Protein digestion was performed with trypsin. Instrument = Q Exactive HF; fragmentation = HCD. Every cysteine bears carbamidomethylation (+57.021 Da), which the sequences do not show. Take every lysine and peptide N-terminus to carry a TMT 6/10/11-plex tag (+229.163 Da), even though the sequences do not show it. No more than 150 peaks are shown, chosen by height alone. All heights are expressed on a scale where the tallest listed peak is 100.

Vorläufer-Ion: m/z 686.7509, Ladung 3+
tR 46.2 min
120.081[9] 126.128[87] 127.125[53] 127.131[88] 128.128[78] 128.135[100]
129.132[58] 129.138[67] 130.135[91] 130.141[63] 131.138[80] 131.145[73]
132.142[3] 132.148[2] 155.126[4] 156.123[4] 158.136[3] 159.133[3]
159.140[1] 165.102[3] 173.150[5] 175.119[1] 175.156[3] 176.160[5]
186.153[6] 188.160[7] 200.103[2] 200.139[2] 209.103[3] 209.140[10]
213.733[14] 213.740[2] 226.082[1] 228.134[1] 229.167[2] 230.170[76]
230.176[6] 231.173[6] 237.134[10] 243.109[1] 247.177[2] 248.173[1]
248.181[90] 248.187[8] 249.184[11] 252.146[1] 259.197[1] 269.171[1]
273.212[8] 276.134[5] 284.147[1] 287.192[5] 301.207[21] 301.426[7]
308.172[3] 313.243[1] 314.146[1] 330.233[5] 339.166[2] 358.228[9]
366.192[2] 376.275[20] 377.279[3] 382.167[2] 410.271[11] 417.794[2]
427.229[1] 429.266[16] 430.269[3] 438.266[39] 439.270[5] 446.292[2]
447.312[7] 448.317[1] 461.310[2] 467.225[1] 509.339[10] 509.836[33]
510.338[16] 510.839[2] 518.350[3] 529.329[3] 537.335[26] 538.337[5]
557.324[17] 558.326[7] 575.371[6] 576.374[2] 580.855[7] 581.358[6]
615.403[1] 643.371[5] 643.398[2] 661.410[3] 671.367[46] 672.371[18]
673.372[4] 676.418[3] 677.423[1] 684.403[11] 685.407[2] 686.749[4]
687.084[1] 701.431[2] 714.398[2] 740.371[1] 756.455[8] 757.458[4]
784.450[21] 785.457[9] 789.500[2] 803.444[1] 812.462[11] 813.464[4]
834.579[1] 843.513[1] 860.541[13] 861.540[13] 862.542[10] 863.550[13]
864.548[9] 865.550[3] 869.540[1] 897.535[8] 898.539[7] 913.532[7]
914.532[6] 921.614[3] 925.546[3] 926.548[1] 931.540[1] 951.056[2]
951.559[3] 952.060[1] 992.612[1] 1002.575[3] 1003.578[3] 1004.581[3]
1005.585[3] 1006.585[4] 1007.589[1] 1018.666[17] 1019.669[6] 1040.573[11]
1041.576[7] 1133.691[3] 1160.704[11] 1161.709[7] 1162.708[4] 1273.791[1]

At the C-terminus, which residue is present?
Lysine, symbol K.

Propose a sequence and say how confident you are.
* AHVFQIDPSTKK (99%)

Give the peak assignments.
376.275 y(1); 834.579 y(3); 417.794 y(3)++; 921.614 y(4); 461.310 y(4)++; 1018.666 y(5); 509.836 y(5)++; 1133.691 y(6); 301.207 b(1); 438.266 b(2); 537.335 b(3); 269.171 b(3)++; 684.403 b(4); 812.462 b(5); 925.546 b(6); 1040.573 b(7); 273.212 a(1); 410.271 a(2); 509.339 a(3); 686.749 prec+++; 643.398 int(PSTK); 120.081 F immonium; 230.170 intact tag; 126.128 tag reporter; 127.125 tag reporter; 127.131 tag reporter; 128.128 tag reporter; 128.135 tag reporter; 129.132 tag reporter; 129.138 tag reporter; 130.135 tag reporter; 130.141 tag reporter; 131.138 tag reporter; 131.145 tag reporter; 132.142 tag reporter isotope; 132.148 tag reporter isotope; 231.173 intact tag isotope; 377.279 y(1) isotope; 439.270 b(2) isotope; 510.338 y(5)++ isotope; 510.839 y(5)++ 2nd isotope; 538.337 b(3) isotope; 685.407 b(4) isotope; 687.084 prec+++ isotope; 813.464 b(5) isotope; 926.548 b(6) isotope; 1019.669 y(5) isotope; 1041.576 b(7) isotope

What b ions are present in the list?
b1, b2, b3, b4, b5, b6 and b7.

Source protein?
Homer protein homolog 2 (Homer2, Q9QWW1), residues 11 to 22.

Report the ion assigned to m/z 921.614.
m/z 921.614 is due to y(4), that is, the last 4 residues (STKK), charge 1+.

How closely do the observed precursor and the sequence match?
m/z calculated: 686.7487. Resulting error: +3.2 ppm.